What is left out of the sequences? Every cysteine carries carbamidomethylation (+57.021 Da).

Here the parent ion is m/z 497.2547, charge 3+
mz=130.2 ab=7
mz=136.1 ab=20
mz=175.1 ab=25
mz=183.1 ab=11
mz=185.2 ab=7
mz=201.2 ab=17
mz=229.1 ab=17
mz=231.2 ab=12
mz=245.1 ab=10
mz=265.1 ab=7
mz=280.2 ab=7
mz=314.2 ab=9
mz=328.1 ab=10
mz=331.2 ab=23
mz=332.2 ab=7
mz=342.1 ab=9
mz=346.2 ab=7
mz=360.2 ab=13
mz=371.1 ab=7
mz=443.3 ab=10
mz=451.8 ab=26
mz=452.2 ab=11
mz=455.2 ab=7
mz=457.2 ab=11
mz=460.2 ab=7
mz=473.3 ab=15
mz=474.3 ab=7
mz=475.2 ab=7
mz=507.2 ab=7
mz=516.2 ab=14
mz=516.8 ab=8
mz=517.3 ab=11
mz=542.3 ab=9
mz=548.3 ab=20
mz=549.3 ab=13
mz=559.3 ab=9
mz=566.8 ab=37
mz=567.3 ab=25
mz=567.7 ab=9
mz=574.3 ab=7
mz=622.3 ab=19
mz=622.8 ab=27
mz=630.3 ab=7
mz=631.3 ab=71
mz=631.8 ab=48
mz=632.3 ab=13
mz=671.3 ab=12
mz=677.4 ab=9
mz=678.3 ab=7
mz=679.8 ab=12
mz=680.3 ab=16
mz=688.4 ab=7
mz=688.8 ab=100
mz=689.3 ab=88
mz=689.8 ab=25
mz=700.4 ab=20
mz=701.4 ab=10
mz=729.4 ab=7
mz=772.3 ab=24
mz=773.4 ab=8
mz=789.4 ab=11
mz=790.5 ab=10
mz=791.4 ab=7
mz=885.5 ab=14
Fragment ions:
175.1 y1 +R
331.2 y2 +R
460.2 y3 +E
559.3 y4 +V
280.2 y4++
688.4 y5 +E
789.4 y6 +T
451.8 y7++ +L
566.8 y9++ +TE
631.3 y10++ +E
688.8 y11++ +D
229.1 b2 +ID
314.2 y2-NH3
542.3 y4-NH3
671.3 y5-NH3
201.2 a2
516.2 y8++ or b9++
Likeliest peptide: IDETELTEVERR - almost certain
PTMs: none; Elemental formula: C61H104N18O25; Calculated mass: 1488.7420 Da; Error: +0.2 ppm; Bond coverage: 10 of 11; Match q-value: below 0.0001; Observed mass: 1488.742 Da; Order not fixed by the main ion series: T4-E5

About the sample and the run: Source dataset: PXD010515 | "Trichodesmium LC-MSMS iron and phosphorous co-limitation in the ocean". organism=Trichodesmium erythraeum IMS101. Sample conditions: strain: IMS101. Proteolysis: trypsin. Note that the instrument was Orbitrap Fusion. Fragment tolerance: 0.5 m/z.